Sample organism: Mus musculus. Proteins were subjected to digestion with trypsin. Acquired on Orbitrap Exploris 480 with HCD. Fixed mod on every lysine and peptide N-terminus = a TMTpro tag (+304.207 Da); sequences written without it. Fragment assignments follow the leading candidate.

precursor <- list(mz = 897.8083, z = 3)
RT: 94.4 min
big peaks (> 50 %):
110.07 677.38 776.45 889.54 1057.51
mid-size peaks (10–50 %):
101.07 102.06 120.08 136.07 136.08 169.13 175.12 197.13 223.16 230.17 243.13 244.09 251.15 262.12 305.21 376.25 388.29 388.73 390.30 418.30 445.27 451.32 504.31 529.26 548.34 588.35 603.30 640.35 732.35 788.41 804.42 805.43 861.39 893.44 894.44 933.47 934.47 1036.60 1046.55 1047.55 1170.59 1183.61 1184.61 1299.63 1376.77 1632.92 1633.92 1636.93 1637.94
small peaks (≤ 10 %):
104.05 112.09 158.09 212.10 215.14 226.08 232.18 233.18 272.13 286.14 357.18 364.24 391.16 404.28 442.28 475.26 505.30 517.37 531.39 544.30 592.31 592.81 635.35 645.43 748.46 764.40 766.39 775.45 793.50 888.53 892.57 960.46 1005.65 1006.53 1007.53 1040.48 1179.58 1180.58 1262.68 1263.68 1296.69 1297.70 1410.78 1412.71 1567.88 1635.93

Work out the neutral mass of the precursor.
2690.403 Da, which is the difference m/z − 1.00728 multiplied by 3.

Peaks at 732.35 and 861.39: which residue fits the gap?
The distance between the peaks is 129.04, which fits the residue mass of glutamate (E), 129.04.

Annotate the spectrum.
175.12 y1
603.30 y5
732.35 y6
861.39 y7
960.46 y8
1057.51 y9
529.26 y9++
1170.59 y10
1299.63 y11
548.34 b3
677.38 b4
776.45 b5
889.54 b6
1036.60 b7
158.09 y1-NH3
1040.48 y9-NH3
748.46 a5
286.14 int GVE
357.18 int NEL
391.16 int FNE
102.06 immonium E
110.07 immonium H
112.09 immonium R-NH3
120.08 immonium F
305.21 cleaved tag

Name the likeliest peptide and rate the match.
SGVEVLFNELEIPVEEHSFGR, 0.99

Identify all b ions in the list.
b3, b4, b5, b6 and b7.

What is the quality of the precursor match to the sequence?
The calculated value is m/z 897.8032, and the resulting error is +5.7 ppm.